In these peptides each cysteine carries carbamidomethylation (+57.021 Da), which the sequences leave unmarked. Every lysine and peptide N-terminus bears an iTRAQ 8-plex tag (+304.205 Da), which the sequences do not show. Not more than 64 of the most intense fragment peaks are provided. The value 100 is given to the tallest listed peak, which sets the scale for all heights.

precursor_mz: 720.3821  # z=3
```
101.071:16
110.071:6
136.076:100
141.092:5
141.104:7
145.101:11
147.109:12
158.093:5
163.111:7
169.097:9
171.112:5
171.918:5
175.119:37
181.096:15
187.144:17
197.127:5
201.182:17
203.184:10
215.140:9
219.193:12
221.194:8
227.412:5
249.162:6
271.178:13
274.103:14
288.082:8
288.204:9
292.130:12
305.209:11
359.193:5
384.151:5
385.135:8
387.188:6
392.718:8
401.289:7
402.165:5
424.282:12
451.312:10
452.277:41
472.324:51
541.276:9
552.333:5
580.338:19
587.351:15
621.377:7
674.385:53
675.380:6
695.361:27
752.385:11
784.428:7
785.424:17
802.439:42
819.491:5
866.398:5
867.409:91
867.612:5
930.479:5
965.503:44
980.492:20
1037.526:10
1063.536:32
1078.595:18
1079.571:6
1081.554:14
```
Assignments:
  175.119 y1
  288.204 y2
  401.289 y3
  472.324 y4
  587.351 y5
  674.385 y6
  802.439 y7
  965.503 y8
  1078.595 y9
  452.277 b1
  580.338 b2
  695.361 b3
  752.385 b4
  867.409 b5
  980.492 b6
  1081.554 b7
  158.093 y1-NH3
  271.178 y2-NH3
  784.428 y7-H2O
  785.424 y7-NH3
  392.718 y7-H2O^2+
  1063.536 b7-H2O
  424.282 a1
  187.144 internal LT-CO
  197.127 internal LT-H2O
  215.140 internal LT
  274.103 internal SN[+0.9840]A
  288.082 internal DGD
  292.130 internal YQ
  387.188 internal GDLT
  402.165 internal QSN[+0.9840]A
  101.071 Imm-Q
  136.076 Imm-Y
Leading candidate: FQDGDLTLYQSN[+0.9840]AILR - near certain
Mods: deamidation on N12
Theoretical neutral mass: 2158.1213 Da
Precursor mass error: +1.5 ppm
Share of listed intensity explained: 76%
Residues whose order the peaks leave open: none

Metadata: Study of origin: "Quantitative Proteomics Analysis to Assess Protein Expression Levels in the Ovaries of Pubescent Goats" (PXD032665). The sample is from Capra hircus. Experimental condition: strain: Anhui white goat; material: ovary; itraq mix: prepubertal and pubertal ovaries. Proteins were proteolysed with trypsin. Tandem mass spectra were obtained on Q Exactive HF.